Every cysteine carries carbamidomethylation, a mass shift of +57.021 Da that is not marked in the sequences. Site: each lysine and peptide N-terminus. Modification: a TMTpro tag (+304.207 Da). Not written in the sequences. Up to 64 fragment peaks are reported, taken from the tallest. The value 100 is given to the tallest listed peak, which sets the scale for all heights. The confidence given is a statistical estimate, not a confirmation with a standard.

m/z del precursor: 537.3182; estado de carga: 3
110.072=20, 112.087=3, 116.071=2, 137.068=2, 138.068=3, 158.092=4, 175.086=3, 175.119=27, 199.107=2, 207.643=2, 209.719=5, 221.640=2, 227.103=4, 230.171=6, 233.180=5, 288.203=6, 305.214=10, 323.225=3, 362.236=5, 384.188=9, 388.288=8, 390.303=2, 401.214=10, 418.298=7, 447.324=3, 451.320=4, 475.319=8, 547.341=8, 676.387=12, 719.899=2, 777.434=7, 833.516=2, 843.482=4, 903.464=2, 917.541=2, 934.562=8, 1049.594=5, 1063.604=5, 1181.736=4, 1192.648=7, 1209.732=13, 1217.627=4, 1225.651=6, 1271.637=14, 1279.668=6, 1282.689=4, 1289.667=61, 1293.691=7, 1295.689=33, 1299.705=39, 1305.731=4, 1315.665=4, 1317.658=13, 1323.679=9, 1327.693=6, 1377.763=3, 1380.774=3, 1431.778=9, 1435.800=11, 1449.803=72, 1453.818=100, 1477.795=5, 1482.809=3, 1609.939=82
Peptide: LEETKPER
Estimated probability: 0.99
Also possible: -
Modified residues: only the fixed ones; Formula: C58[13C]14H122N14[15N]4O22; Calculated mass: 1608.9332 Da; Error: -0.3 ppm; Explained intensity: 30%
Annotation: 112.087 (imm(R-NH3)) | 158.092 (y1-NH3) | 175.119 (y1) | 305.214 (tag ion) | 384.188 (y3-NH3) | 390.303 (a1) | 401.214 (y3) | 418.298 (b1) | 547.341 (b2) | 676.387 (b3) | 777.434 (b4) | 833.516 (y4) | 917.541 (y5-NH3) | 934.562 (y5) | 1063.604 (y6) | 1181.736 (a5) | 1192.648 (y7) | 1209.732 (b5) | 1609.939 (parent)

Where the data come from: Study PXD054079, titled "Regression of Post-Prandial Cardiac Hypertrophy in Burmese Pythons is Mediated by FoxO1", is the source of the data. The sample derives from Python bivittatus. Recorded for this sample: material: heart ventricle tissue; mixed: pooled feeding timepoints (TMT multiplex). Cleaved with trypsin. Instrument | Q Exactive HF-X. The software merged each recognised isotope cluster into one peak at charge 1.